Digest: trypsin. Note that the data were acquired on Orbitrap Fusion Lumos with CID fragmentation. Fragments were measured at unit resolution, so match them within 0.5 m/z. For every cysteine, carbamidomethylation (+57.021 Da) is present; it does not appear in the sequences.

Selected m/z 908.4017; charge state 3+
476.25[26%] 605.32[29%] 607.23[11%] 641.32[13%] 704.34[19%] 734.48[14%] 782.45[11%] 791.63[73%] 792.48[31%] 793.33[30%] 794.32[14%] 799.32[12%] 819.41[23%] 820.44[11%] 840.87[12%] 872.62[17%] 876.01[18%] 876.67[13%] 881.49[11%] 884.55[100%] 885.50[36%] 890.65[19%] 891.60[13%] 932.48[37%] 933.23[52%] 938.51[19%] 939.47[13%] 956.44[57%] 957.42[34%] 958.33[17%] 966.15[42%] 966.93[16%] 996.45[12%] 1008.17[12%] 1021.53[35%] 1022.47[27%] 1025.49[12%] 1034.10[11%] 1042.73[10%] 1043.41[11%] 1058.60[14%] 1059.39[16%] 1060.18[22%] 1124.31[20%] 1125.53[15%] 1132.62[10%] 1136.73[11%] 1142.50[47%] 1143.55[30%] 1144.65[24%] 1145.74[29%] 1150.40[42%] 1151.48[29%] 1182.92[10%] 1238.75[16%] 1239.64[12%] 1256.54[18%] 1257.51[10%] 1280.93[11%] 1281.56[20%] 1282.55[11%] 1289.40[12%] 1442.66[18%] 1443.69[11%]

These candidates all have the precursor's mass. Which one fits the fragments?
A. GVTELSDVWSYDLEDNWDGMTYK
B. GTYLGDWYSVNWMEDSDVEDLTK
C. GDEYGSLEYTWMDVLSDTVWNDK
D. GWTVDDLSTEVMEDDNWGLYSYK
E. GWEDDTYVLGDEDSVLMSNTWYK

B, i.e. GTYLGDWYSVNWMEDSDVEDLTK. The b and y ions that match come to 0 for A, 22 for B, 0 for C, 2 for D and 5 for E.

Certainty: 0.99
Identified fragments:
y_4: 476.25
y_5: 605.32
y_6: 704.34
y_7: 819.41
y_9: 1021.53
y_10: 1150.40
y_11: 1281.56
y_11^2: 641.32
y_12^2: 734.48
y_13^2: 791.63
y_14^2: 840.87
y_15^2: 884.55
y_16^2: 966.15
b_6: 607.23
b_8: 956.44
b_9: 1043.41
b_10: 1142.50
b_11: 1256.54
b_12: 1442.66
b_18^2: 1060.18
b_21^2: 1238.75
b_9-18: 1025.49
y_7+i: 820.44
b_8+i: 957.42
y_9+i: 1022.47
b_10+i: 1143.55
y_10+i: 1151.48
b_11+i: 1257.51
y_11+i: 1282.55
b_12+i: 1443.69